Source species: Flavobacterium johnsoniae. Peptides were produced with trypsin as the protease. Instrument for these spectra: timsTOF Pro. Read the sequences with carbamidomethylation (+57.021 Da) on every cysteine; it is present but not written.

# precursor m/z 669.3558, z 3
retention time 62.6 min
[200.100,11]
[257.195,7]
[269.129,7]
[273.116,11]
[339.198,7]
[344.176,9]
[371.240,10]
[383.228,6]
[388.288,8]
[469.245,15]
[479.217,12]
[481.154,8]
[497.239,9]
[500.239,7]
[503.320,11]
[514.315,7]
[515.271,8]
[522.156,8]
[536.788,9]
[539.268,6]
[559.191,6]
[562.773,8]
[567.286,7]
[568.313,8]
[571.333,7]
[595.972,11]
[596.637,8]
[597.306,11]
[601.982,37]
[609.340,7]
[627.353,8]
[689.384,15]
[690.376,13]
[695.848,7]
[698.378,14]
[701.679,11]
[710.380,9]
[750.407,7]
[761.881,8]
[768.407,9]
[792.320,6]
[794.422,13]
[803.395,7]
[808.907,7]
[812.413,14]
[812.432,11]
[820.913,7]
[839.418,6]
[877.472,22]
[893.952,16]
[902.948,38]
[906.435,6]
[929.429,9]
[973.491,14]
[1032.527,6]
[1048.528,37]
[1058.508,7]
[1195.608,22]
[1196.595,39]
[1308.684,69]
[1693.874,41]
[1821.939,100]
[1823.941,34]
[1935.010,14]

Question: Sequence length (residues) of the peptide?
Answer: Peptide length = 19 residues.

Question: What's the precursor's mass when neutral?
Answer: The m/z less the proton mass (1.00728), all multiplied by 3, is 2005.046 Da.

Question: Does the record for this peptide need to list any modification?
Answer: Modifications to report: none.

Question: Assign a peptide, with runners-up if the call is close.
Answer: AIQASNILFGNSTADDLKK
Certainty: firm, 99%

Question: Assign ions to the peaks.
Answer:
y2-H2O 257.20
y3 388.29
y4 503.32
b6-H2O 567.29
y6 689.38
b7 698.38
y14++ 768.41
y8 877.47
y17-NH3++ 902.95
y9-H2O 973.49
y10 1048.53
y11 1195.61
y12 1308.68
y16 1693.87
y17 1821.94
y18 1935.01

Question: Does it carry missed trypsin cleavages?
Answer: Number missed: 1, directly after K18.

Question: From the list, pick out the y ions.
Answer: y3, y4, y6, y8, y10, y11, y12, y14, y16, y17 and y18.

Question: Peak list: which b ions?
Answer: b7.

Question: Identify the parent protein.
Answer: Tyrosine--tRNA ligase (tyrS, A5FMI1), residues 319 to 337.